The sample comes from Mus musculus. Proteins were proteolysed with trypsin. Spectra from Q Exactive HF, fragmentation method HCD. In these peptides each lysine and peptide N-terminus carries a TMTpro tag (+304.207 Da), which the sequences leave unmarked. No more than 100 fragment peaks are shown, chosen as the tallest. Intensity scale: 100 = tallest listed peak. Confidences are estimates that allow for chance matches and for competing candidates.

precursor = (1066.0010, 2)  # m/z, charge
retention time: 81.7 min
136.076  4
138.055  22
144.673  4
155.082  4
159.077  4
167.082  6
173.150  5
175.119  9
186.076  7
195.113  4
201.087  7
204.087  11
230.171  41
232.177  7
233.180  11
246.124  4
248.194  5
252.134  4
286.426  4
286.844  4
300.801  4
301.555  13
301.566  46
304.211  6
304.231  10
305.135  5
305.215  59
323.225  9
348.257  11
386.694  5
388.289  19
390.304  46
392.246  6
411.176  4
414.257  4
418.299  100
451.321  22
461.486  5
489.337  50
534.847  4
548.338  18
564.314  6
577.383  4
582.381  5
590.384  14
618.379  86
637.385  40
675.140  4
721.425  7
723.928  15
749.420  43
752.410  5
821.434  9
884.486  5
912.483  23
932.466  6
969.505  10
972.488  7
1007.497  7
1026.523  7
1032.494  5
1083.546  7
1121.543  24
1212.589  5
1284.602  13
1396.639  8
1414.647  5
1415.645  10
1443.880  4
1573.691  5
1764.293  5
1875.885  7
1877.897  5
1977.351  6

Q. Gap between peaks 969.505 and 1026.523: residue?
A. A gap of 57.018 fits glycine (G), residue mass 57.021.

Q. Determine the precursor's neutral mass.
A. That works out to 2129.987 Da: (m/z − 1.00728) × 2.

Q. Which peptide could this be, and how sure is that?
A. LAEMYGGGES(+79.97)DKDA
Probability: 0.99
Next best: none found

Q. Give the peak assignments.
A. Imm-Y = 136.076, int AE = 201.087, intact tag = 305.215, a1 = 390.304, b1 = 418.299, b2 = 489.337, int DK = 548.338, a3 = 590.384, b3 = 618.379, y3 = 637.385, a4 = 721.425, b4 = 749.420, y4 = 752.410, y5-H3PO4 = 821.434, a5 = 884.486, b5 = 912.483, b6 = 969.505, b13-H3PO4^2 = 972.488, y7-H3PO4 = 1007.497, b7 = 1026.523, b8 = 1083.546, y9-H3PO4 = 1121.543, b9 = 1212.589, y10-H3PO4 = 1284.602, b11-H3PO4 = 1396.639, y11-H3PO4 = 1415.645